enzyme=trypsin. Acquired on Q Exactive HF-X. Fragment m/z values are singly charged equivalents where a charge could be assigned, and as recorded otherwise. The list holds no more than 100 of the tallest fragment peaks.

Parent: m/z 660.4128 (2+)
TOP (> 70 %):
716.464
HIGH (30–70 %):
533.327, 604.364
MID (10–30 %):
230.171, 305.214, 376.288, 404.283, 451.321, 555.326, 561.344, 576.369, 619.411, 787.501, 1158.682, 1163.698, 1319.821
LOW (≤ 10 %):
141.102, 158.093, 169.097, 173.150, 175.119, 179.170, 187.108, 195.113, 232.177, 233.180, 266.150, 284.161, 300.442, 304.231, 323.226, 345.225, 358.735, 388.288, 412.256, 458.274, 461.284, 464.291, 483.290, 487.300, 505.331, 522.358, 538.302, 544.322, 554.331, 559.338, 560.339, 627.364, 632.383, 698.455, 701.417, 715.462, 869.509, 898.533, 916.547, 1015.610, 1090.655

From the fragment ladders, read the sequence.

Precursor m/z 660.4128, charge 2+, neutral mass 1318.811 Da.

y ladder, read from the C-terminal end, beginning with water plus a proton (19.018):
y1 451.321: +432.303 = K(+304.21)
y2 522.358: +71.037 = A
y3 619.411: +97.053 = P
y4 716.464: +97.053 = P
y5 787.501: +71.037 = A
y6 916.547: +129.046 = E
Gap from the last y ion to MH+: 403.27 = V with the terminal +304.21

We read the b series from the N-terminus, starting from a proton (1.007):
b1 404.283: +403.276 = V with the terminal +304.21
b2 533.327: +129.044 = E
b3 604.364: +71.037 = A
b4 701.417: +97.053 = P
b6 869.509: +168.092 = possibly A + P (order not shown)
From: last b ion; to: whole peptide (MH+ - H2O); difference: 432.30 = K(+304.21)

For the matched peptide, (+304.21)-VEAPPAK(+304.21), the calculated mass is 1318.811 Da.

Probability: 0.99
Peaks accounted for: 141.10 (internal-AP-CO) | 169.10 (internal-AP) | 195.11 (internal-PP) | 266.15 (internal-APP) | 305.21 (whole tag) | 358.74 (y4^2) | 376.29 (a1) | 404.28 (b1) | 451.32 (y1) | 505.33 (a2) | 522.36 (y2) | 533.33 (b2) | 576.37 (a3) | 604.36 (b3) | 619.41 (y3) | 698.46 (y4-H2O) | 701.42 (b4) | 716.46 (y4) | 787.50 (y5) | 869.51 (b6) | 898.53 (y6-H2O) | 916.55 (y6) | 1319.82 (prec)